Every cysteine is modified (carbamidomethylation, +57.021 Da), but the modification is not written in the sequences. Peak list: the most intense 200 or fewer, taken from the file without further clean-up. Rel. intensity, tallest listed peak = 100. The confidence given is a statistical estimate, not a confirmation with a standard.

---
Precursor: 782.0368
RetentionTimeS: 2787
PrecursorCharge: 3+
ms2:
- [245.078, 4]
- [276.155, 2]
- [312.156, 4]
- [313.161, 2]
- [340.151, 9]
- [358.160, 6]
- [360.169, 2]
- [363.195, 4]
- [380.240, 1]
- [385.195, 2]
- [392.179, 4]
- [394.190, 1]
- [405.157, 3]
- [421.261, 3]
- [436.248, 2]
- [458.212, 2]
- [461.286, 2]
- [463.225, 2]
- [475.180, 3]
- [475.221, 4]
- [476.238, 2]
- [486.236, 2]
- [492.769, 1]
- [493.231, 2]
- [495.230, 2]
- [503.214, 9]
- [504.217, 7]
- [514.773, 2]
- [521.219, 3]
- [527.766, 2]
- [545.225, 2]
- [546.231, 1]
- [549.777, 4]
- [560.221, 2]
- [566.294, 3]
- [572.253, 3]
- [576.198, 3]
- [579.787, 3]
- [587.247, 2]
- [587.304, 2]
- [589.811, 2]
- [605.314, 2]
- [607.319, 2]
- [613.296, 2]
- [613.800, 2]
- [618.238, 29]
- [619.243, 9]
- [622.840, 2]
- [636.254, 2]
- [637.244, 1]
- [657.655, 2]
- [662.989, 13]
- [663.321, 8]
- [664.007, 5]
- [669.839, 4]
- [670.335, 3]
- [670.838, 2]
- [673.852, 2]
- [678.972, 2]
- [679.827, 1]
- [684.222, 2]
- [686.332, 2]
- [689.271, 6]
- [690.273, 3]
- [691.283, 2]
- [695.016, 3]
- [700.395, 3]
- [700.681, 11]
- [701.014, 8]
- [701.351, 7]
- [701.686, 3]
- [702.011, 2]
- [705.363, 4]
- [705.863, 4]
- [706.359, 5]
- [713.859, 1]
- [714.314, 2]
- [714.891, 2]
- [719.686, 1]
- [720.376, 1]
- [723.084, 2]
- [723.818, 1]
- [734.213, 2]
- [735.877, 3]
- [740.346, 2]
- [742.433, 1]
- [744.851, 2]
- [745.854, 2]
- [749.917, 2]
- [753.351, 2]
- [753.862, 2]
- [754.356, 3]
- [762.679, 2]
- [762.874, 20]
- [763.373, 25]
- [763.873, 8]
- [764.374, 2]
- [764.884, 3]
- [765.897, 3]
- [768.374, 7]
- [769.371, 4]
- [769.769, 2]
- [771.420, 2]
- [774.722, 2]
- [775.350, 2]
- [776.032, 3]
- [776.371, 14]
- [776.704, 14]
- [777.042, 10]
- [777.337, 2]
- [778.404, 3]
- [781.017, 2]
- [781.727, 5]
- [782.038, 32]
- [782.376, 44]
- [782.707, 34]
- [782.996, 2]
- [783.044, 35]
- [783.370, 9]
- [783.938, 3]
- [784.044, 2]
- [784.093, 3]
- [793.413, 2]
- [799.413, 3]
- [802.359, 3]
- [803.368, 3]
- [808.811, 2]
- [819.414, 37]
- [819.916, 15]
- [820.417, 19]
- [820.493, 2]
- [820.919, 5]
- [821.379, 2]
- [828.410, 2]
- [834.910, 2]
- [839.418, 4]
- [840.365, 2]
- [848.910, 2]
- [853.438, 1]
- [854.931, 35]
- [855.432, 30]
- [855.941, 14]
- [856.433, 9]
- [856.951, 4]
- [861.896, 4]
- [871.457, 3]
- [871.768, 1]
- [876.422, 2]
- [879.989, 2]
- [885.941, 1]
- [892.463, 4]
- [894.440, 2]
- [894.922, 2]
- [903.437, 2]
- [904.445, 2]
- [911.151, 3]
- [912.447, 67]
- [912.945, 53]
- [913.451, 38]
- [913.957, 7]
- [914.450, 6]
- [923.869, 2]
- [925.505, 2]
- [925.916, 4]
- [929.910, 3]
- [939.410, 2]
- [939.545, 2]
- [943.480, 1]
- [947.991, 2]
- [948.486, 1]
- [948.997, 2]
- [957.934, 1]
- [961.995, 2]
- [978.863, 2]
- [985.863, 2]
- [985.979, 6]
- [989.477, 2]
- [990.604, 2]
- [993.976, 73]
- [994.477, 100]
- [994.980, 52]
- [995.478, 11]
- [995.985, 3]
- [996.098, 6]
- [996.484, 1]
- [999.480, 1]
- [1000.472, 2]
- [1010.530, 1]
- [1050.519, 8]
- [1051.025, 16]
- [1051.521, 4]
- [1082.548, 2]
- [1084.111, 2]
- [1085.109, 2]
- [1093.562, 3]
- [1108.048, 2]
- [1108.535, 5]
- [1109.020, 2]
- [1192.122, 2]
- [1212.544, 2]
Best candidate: EDIYDAIDALEKEAYEISEK - confident
Mods: none; Monoisotopic mass: 2343.1006 Da; Bond coverage: 14 of 19; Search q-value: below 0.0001; Protein match: Protein translocase subunit SecA (secA, A0A444W406); Precursor neutral mass: 2343.089 Da
Labelled peaks:
245.078  b2
276.155  y2
340.151  b3-H2O
358.160  b3
392.179  internal DIY
493.231  a4
503.214  b4-H2O
521.219  b4
587.304  y5-H2O
605.314  y5
613.296  y10 2+
613.800  y10 2+ isotope
618.238  b5-H2O
619.243  b5-H2O isotope
636.254  b5
662.989  y17 3+
663.321  y17 3+ isotope
669.839  y11 2+
670.335  y11 2+ isotope
670.838  y11 2+ 2nd isotope
679.827  b12-H2O 2+
689.271  b6-H2O
690.273  b6-H2O isotope
691.283  b6-H2O 2nd isotope
700.681  y18 3+
701.014  y18 3+ isotope
701.351  y18 3+ 2nd isotope
701.686  y18 3+ 3rd isotope
705.363  y12 2+
705.863  y12 2+ isotope
706.359  y12 2+ 2nd isotope
744.851  b13-NH3 2+
753.351  b13 2+
753.862  y13-H2O 2+
754.356  y13-NH3 2+
762.874  y13 2+
763.373  y13 2+ isotope
763.873  y13 2+ 2nd isotope
764.374  y13 2+ 3rd isotope
768.374  y6
769.371  y6 isotope
776.032  parent-H2O 3+
776.371  parent-NH3 3+
776.704  parent-NH3 3+ isotope
777.042  parent-NH3 3+ 2nd isotope
782.038  parent 3+
782.376  parent 3+ isotope
782.707  parent 3+ 2nd isotope
783.044  parent 3+ 3rd isotope
802.359  b7-H2O
819.414  y14 2+
819.916  y14 2+ isotope
820.417  y14 2+ 2nd isotope
820.919  y14 2+ 3rd isotope
839.418  y7
854.931  y15 2+
855.432  y15 2+ isotope
855.941  y15 2+ 2nd isotope
861.896  b15-NH3 2+
903.437  y16-H2O 2+
912.447  y16 2+
912.945  y16 2+ isotope
913.451  y16 2+ 2nd isotope
913.957  y16 2+ 3rd isotope
925.916  b16-H2O 2+
993.976  y17 2+
994.477  y17 2+ isotope
994.980  y17 2+ 2nd isotope
995.478  y17 2+ 3rd isotope
1050.519  y18 2+
1051.025  y18 2+ isotope
1051.521  y18 2+ 2nd isotope
1108.048  y19 2+

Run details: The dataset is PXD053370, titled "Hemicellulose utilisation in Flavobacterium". Species: Flavobacterium sp. F52. Conditions of this sample: strain: DSM2064 (UW101); material: whole cells; medium: minimal A medium with glucose. The peptides result from digestion with trypsin. Which instrument? Orbitrap Fusion.